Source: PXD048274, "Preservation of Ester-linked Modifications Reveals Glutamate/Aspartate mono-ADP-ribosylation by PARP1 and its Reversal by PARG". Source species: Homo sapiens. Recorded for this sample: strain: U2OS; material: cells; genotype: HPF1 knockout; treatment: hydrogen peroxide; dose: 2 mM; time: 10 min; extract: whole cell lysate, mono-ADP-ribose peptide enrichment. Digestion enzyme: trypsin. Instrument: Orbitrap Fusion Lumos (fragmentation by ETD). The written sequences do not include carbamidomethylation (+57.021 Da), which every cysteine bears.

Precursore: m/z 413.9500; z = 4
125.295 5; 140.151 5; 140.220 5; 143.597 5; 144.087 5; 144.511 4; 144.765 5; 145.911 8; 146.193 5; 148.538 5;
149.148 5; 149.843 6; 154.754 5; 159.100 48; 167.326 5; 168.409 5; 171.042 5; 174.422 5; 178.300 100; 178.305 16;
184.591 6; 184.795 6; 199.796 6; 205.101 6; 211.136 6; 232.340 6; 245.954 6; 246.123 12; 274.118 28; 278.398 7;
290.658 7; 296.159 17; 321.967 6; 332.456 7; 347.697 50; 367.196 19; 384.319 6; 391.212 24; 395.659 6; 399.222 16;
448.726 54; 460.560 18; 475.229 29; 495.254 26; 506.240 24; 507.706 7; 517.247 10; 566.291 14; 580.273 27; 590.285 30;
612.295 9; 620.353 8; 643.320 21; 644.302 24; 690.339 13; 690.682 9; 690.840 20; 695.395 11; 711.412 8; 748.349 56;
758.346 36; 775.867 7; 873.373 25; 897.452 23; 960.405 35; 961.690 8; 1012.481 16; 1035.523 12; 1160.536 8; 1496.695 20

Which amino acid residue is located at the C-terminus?
R (arginine).

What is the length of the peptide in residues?
15 residues in total.

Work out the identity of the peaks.
159.100 z1 +R, 296.159 z2 +H, 367.196 z3 +A, 495.254 z4 +Q, 566.291 z5 +A, 347.697 z6++ +K, 391.212 z7++ +S, 448.726 z8++ +D, 506.240 z9++ +D, 590.285 z11++ +AP, 517.247 z14+++ +WPS, 475.229 c4, 643.320 c6 +AP, 758.346 c7 +D, 873.373 c8 +D, 960.405 c9 +S, 580.273 c11++ +KA, 644.302 c12++ +Q, 748.349 c14++ +AH, 695.395 z6+H, 897.452 z8+H, 1012.481 z9+H

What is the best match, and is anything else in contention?
SWPSAPDDSKAQAHR
Estimated confidence: 0.99

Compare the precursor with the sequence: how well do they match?
Calc. m/z 413.9498, error +0.4 ppm.